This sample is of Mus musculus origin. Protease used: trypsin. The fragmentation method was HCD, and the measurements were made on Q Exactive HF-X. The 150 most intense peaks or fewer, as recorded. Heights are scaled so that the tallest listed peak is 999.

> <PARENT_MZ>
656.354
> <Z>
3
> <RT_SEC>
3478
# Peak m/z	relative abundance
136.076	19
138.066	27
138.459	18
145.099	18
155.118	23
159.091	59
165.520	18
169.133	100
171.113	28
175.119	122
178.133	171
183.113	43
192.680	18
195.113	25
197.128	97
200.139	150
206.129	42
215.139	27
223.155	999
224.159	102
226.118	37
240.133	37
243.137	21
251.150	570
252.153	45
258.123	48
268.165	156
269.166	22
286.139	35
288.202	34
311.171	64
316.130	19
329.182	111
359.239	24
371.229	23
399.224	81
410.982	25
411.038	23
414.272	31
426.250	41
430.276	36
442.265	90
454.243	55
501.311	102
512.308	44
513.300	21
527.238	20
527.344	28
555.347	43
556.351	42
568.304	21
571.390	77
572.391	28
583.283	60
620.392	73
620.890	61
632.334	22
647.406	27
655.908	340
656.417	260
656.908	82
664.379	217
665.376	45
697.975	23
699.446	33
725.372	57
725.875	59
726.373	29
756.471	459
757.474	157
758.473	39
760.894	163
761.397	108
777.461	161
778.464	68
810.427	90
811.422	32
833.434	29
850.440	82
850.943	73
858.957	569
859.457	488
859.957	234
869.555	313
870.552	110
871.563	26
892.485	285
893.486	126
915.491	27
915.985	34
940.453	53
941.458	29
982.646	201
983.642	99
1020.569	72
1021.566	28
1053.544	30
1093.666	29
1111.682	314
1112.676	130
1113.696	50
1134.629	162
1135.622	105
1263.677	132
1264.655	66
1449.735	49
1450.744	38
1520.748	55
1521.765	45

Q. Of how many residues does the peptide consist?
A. Its length is 17 residues.

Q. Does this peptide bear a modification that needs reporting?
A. No modification to report.

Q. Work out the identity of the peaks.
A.
136.08  imm(Y)
159.09  imm(W)
169.13  int. PV-28
171.11  int. VA
175.12  y1
197.13  int. PV
223.16  a2
224.16  a2 isotope
251.15  b2
252.15  b2 isotope
258.12  int. AW
268.17  int. PVA
269.17  int. PVA isotope
288.20  y2
316.13  int. WE
359.24  y3
430.28  y4
454.24  int. PVAW
501.31  y5
583.28  int. PVAWE
632.33  y11^2+
664.38  y6
725.37  y12^2+
725.88  y12^2+ isotope
726.37  y12^2+ 2nd isotope
760.89  y13^2+
761.40  y13^2+ isotope
777.46  y7
778.46  y7 isotope
810.43  y14^2+
833.43  b7
850.44  y15-17^2+
850.94  y15-17^2+ isotope
858.96  y15^2+
859.46  y15^2+ isotope
859.96  y15^2+ 2nd isotope
892.49  y8
893.49  y8 isotope
915.49  y16^2+
915.99  y16^2+ isotope
1020.57  y9
1021.57  y9 isotope
1134.63  y10
1135.62  y10 isotope
1263.68  y11
1449.74  y12
1450.74  y12 isotope
1520.75  b13-17

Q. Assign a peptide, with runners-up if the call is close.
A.
  HIPVAWENKDIYAAAIR (99%)
Probably mixed in: AKELLGQGLLLR, charge 2, m/z 655.91; its peaks: b2 200.14, b3 329.18, b4 442.27, b5 555.35, y5 571.39, y6 699.45, y7 756.47, y8 869.56, y10 1111.68